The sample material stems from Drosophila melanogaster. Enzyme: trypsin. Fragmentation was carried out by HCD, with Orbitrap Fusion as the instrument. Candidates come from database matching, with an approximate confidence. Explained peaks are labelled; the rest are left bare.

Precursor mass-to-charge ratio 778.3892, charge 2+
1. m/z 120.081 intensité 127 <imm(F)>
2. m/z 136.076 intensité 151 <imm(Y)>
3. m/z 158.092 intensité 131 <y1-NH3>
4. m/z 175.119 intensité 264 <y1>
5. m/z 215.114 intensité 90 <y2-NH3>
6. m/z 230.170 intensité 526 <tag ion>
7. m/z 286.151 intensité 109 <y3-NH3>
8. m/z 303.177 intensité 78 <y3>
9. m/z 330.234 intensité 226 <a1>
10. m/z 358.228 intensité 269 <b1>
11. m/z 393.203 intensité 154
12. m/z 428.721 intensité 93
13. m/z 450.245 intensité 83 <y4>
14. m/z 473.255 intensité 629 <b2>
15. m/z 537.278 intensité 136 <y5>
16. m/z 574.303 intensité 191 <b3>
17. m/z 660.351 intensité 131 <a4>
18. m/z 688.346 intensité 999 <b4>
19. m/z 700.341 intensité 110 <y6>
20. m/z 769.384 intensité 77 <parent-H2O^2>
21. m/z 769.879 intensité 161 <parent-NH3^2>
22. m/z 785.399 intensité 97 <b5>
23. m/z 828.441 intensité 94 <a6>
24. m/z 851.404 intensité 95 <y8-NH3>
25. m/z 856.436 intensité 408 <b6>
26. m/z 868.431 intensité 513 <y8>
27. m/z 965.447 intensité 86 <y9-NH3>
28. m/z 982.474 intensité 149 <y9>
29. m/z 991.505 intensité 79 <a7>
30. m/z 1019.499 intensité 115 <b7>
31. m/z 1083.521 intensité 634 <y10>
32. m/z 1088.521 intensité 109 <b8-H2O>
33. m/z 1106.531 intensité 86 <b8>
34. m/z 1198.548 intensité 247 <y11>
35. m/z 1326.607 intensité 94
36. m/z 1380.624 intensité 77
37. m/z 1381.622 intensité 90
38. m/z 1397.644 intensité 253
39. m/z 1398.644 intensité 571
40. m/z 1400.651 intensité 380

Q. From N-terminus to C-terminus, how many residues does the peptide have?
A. Peptide length = 12 residues.

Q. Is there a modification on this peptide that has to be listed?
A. Yes, it carries a TMT 6/10/11-plex tag on the N-terminus.

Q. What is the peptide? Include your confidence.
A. [TMT6plex]-QDTNPAYSFAGR (0.99)

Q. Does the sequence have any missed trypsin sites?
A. Zero.

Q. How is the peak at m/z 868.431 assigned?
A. Ion y8 is the peak at m/z 868.431: the last 8 residues (PAYSFAGR), charge 1+.